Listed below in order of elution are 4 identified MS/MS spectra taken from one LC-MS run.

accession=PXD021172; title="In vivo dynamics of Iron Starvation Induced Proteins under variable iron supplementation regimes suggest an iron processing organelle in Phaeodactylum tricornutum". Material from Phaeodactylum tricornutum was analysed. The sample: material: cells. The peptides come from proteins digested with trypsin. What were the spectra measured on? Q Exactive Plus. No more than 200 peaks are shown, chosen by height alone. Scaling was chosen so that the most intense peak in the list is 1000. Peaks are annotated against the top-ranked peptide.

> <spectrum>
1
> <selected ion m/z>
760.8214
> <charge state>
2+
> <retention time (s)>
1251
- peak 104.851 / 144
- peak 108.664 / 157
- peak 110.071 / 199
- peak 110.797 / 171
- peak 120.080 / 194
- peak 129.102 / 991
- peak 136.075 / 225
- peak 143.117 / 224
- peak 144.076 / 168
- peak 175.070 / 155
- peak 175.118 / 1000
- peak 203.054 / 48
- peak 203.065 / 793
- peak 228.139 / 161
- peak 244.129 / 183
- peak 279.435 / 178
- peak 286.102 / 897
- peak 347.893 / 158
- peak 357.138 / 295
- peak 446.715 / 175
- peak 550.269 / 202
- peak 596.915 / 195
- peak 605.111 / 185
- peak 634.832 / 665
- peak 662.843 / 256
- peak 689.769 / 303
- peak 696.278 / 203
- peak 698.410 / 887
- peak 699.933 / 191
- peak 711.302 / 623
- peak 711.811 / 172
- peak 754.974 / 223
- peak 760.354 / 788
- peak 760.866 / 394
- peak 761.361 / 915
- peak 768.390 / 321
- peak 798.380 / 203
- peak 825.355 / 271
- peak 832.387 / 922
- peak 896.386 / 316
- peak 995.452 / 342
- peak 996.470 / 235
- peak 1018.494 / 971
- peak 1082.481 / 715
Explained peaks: y1 175.118, y7-64 832.387, y6-64 761.361, b3-18 286.102, b2 203.065, y9-64 1082.481, y8-64 995.452, y7 896.386, b4-18 357.138, y6 825.355, immonium Y 136.075, b7 696.278, a2 175.070
Sequences that fit:
* SDTASYAM[Oxidation]QEM[Oxidation]VR | good
Mods: oxidation on M8 and oxidation on M11 | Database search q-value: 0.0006

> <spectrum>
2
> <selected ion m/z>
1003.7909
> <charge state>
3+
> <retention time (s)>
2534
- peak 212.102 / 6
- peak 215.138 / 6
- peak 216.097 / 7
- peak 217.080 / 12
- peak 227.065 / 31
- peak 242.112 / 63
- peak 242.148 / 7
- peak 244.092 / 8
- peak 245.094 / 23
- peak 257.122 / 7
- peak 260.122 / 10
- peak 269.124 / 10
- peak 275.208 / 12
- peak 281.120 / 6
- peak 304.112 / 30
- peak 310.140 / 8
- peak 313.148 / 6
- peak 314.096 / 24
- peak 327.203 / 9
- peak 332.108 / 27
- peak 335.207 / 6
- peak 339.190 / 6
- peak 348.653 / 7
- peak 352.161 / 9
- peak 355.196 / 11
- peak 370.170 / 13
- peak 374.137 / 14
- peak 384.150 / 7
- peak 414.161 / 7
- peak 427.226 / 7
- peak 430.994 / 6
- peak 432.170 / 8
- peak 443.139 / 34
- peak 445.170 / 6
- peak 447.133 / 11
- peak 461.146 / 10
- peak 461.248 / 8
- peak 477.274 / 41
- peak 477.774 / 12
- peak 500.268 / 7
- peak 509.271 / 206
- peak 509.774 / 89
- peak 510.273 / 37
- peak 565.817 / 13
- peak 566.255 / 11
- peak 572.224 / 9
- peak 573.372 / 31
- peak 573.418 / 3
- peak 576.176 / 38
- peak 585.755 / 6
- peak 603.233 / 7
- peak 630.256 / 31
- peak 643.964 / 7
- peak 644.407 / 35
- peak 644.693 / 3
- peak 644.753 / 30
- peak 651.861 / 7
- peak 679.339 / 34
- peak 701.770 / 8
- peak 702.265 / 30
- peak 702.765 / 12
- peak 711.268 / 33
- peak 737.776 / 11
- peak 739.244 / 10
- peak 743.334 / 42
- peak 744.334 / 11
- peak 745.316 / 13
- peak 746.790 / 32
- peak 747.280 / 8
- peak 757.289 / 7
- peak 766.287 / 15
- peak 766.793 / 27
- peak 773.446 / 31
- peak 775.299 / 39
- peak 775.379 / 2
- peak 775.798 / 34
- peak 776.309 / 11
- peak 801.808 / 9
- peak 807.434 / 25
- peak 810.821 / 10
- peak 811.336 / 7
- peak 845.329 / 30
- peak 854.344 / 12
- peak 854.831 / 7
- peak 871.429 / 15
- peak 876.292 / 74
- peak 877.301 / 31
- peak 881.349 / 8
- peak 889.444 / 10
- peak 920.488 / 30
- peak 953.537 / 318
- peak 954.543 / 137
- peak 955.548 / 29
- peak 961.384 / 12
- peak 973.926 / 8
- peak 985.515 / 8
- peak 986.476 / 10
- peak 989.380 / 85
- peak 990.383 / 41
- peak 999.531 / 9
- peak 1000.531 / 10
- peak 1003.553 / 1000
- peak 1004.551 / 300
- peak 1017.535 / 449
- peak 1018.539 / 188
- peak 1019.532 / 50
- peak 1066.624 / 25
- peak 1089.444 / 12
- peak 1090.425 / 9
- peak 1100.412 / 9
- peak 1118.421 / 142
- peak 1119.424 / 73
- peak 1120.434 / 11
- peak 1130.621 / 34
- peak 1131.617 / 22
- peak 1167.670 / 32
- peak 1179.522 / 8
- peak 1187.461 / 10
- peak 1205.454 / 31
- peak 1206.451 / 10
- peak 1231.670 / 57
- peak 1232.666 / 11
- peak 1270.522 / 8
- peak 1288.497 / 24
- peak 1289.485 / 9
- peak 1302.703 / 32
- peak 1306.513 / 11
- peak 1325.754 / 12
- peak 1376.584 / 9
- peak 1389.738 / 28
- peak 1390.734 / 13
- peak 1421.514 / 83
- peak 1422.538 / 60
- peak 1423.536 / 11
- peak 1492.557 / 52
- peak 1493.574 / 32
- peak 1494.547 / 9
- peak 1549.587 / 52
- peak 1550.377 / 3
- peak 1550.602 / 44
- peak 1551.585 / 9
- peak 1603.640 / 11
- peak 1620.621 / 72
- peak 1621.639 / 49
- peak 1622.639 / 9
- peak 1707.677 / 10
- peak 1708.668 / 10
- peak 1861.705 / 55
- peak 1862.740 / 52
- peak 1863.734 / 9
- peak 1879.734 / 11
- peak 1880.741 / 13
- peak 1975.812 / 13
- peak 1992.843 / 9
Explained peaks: y9 1017.535, y9-64 953.537, y9(2+) 509.271, y9 isotope 1018.539, b9 1118.421, y9-64 isotope 954.543, y9(2+) isotope 509.774, b8 989.380, b12 1421.514, b7 876.292, b9 isotope 1119.424, b15 1620.621, int. SAT-18 242.112, y11 1231.670, b18-18 1861.705, b14 1549.587, b13 1492.557, b14 isotope 1550.602, b8 isotope 990.383, y9-64(2+) 477.274, b14(2+) 775.299, b5 576.176, y9(2+) 2nd isotope 510.273, y6 644.407, b4-18 443.139, y10 1130.621, b14(2+) isotope 775.798, b12(2+) 711.268, b13(2+) 746.790, y12 1302.703, y11-64 1167.670, y7 773.446, b10 1205.454, int. PM[Oxidation]EAGQ 630.256, b7 isotope 877.301, b2-18 227.065, y5 573.372, y8 920.488, b12-18(2+) 702.265, a3 304.112, b16-18(2+) 845.329, b11-18(2+) 644.753, y9-64 2nd isotope 955.548, y13 1389.738, b14-18(2+) isotope 766.793, b3 332.108, y10-64 1066.624, b3-18 314.096, b11-18 1288.497, int. PM[Oxidation] 245.094, y10 isotope 1131.617, b14-18(2+) 766.287, int. PM[Oxidation]E 374.137, b18 isotope 1880.741, y13 isotope 1390.734, y10(2+) 565.817, y2 275.208, a8 961.384, b16(2+) 854.344, a2 217.080, b12-18(2+) isotope 702.765, y9-64(2+) isotope 477.774, b11 1306.513, b13-18(2+) 737.776, b18 1879.734, b9 2nd isotope 1120.434, y11 isotope 1232.666, int. DSED 447.133, b10-18 1187.461, y9-18 isotope 1000.531, b6 739.244, int. SAT 260.122, b15(2+) 810.821, b16 isotope 1708.668, b16 1707.677, b10 isotope 1206.451, b4 461.146, b15-18(2+) 801.808, b9-18 1100.412, b19 1992.843, a9 1090.425, y9-18 999.531, int. DAG 244.092, b10(2+) 603.233, int. GAS 216.097, y9-18(2+) 500.268, int. QI 242.148, y12(2+) 651.861, int. AGQ 257.122, int. TI 215.138
Sequences that fit:
* [Acetyl]-SDSEDYHIESTDAGASATIPM[Oxidation]EAGQIKK | firm
Mods: acetylation on the N-terminus and oxidation on M21 | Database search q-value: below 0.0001

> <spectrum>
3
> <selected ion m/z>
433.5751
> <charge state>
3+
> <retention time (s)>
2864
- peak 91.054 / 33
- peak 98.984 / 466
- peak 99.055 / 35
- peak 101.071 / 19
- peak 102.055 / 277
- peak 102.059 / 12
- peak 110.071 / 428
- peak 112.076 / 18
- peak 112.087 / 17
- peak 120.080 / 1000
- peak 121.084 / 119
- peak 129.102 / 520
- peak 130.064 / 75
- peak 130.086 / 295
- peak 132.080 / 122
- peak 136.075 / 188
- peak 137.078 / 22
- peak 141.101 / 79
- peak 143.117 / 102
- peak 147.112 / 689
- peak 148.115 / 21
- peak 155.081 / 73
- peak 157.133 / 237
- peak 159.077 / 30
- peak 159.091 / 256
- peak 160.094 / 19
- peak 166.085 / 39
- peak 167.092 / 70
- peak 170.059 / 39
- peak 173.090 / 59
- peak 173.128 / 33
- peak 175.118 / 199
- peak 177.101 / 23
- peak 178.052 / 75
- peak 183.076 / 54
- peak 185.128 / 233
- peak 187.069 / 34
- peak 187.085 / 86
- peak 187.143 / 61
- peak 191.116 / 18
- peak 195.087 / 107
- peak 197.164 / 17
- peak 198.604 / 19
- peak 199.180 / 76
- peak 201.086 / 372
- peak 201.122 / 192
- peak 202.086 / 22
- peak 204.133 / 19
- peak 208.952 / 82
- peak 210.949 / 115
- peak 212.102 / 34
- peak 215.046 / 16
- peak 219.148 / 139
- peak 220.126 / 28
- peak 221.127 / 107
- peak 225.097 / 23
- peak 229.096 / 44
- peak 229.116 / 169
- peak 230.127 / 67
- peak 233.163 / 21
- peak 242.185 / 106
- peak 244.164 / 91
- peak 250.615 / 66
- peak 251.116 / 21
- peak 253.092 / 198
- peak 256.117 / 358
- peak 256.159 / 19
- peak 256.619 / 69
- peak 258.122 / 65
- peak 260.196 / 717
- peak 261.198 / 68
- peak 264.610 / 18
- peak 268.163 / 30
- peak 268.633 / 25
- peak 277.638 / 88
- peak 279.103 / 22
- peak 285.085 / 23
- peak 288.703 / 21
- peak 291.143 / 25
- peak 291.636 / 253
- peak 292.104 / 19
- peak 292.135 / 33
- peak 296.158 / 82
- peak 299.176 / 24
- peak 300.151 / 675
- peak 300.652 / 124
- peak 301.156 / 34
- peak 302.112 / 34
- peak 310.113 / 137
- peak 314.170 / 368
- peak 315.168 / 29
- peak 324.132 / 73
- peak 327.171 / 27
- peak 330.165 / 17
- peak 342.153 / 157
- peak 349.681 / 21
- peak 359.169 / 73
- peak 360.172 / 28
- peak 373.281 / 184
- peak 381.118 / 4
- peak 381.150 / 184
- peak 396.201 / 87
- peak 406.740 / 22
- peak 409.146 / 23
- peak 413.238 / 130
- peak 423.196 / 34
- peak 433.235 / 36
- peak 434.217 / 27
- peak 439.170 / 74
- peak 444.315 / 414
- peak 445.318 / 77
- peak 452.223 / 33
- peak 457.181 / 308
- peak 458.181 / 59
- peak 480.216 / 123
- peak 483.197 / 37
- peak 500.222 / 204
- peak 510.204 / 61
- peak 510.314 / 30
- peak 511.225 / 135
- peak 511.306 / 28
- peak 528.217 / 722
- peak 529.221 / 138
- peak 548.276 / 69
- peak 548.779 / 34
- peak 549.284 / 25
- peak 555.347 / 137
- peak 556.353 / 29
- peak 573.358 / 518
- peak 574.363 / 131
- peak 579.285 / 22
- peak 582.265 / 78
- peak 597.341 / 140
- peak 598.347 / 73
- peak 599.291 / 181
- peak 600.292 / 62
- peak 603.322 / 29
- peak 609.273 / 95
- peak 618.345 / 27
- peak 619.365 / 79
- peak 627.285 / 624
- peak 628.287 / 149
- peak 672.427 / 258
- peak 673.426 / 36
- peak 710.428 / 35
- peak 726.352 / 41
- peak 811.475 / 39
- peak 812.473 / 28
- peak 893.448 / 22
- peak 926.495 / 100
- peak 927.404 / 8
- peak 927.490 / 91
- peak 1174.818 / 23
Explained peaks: immonium F 120.080, b5 528.217, y2 260.196, y1 147.112, b6 627.285, y1-18 129.102, y5 573.358, immonium H 110.071, y4 444.315, int. EA 201.086, int. EAL 314.170, b4 457.181, y1-17 130.086, immonium E 102.055, y6 672.427, int. AL-28 157.133, int. AL 185.128, a5 500.222, int. HD 253.092, int. VE-28 201.122, y3 373.281, int. GHDA 381.150, a6 599.291, int. VE 229.116, b3 342.153, b6 isotope 628.287, b5 isotope 529.221, y5-18 555.347, int. GHD 310.113, y5 isotope 574.363, int. VEAL 413.238, immonium F isotope 121.084, int. GH 195.087, y2-18 242.185, b6-18 609.273, b2-18 187.085, int. EAL-18 296.158, y4 isotope 445.318, b4-18 439.170, int. GH-28 167.092, y2 isotope 261.198, a6 isotope 600.292, y3(2+) 187.143, b5-18 510.204, b4 isotope 458.181, int. EA-28 173.090, int. EA-18 183.076, b4(2+) 229.096, b7 726.352, y6 isotope 673.426, int. DA 187.069, int. HDAV 423.196, int. DA-28 159.077, y5-18 isotope 556.353, a2 177.101, int. HD-28 225.097, y1 isotope 148.115, b5(2+) 264.610
Sequences that fit:
* FGHDAVVEALLK | firm
Mods: none | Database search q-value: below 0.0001

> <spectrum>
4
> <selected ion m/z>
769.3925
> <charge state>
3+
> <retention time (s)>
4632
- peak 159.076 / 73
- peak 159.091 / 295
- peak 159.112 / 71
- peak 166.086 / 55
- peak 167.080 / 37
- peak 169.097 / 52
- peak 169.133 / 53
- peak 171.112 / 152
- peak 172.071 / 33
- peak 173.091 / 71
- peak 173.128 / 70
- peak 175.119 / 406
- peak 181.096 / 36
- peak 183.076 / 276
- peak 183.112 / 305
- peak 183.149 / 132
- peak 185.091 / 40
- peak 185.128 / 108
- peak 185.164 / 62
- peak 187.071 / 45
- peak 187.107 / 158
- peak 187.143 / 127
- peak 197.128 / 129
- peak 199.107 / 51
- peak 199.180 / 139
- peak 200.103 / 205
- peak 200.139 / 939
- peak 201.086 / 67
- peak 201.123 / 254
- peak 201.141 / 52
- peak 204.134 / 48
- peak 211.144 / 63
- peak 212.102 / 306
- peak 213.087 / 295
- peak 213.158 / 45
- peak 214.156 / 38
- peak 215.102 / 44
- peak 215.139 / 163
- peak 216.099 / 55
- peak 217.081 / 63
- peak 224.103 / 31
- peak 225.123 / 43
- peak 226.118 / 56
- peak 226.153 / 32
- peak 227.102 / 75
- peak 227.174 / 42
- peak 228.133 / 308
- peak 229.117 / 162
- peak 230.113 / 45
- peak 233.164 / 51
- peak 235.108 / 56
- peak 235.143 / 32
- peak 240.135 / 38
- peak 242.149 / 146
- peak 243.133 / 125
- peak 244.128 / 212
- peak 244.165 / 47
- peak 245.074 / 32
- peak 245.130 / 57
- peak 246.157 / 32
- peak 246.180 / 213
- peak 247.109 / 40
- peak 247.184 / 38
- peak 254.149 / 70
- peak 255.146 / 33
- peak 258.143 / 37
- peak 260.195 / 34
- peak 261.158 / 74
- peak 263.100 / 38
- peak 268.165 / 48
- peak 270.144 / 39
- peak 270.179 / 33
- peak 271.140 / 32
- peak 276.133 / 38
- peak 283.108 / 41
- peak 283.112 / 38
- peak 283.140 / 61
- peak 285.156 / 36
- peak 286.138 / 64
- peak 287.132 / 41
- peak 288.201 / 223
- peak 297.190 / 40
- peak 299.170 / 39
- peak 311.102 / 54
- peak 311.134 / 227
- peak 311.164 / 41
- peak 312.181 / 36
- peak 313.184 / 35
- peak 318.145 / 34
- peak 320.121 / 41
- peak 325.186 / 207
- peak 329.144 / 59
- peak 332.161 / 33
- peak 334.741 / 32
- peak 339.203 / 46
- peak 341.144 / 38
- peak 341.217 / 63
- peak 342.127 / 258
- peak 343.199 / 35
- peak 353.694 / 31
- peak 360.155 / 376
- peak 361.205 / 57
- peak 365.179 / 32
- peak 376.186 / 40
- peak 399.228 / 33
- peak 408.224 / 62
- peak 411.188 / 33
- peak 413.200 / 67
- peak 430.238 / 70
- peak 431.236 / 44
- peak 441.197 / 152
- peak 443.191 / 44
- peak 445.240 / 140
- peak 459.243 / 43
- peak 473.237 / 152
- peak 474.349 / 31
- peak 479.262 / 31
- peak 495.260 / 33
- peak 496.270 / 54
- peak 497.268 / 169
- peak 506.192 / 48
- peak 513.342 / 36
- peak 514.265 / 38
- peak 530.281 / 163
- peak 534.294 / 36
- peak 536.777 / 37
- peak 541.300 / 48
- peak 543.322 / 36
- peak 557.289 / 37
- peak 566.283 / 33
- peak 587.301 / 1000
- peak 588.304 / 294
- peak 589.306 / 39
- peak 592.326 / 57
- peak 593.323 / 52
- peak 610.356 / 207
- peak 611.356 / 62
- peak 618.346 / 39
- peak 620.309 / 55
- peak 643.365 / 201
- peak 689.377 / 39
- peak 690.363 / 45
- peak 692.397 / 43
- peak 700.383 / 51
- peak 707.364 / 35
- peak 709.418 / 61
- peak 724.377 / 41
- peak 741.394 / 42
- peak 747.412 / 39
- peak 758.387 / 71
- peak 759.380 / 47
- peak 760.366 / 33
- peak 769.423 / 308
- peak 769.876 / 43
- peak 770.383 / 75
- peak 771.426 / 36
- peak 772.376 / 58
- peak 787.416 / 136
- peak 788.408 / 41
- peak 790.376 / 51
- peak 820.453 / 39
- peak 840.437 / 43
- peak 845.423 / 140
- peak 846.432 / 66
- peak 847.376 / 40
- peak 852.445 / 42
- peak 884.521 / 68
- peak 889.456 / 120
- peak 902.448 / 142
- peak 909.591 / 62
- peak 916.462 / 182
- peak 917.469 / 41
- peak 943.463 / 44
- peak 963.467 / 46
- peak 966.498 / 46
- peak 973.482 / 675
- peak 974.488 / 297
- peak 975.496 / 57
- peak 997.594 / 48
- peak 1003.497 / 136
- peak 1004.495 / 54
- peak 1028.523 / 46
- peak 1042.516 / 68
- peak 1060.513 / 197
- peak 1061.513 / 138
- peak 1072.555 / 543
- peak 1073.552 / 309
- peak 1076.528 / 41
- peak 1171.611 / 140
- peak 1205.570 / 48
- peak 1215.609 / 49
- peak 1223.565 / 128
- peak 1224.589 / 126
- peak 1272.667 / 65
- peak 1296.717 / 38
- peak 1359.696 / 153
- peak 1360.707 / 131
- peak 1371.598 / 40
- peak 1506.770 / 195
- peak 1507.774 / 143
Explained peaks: y5 587.301, a2 200.139, b2 228.133, y5 isotope 588.304, int. PED 342.127, y2 246.180, b3 325.186, int. PNLTAL 610.356, y10 1060.513, int. PNLTA 497.268, int. PEDV 441.197, y8 902.448, y10 isotope 1061.513, y9 1003.497, y7 787.416, y11 1223.565, int. DSIP 413.200, int. PNLTAL isotope 611.356, y3 361.205, y9 isotope 1004.495, a2 isotope 201.141, y6 700.383, y11-18 1205.570, a3 297.190, y5 2nd isotope 589.306, b8-17 820.453, y2 isotope 247.184, b5-18 534.294, y3-18 343.199, b7-17 707.364
Sequences that fit:
* NLPNLTALVM[Oxidation]YGTDSIPEDVK | firm
Mods: oxidation on M10 | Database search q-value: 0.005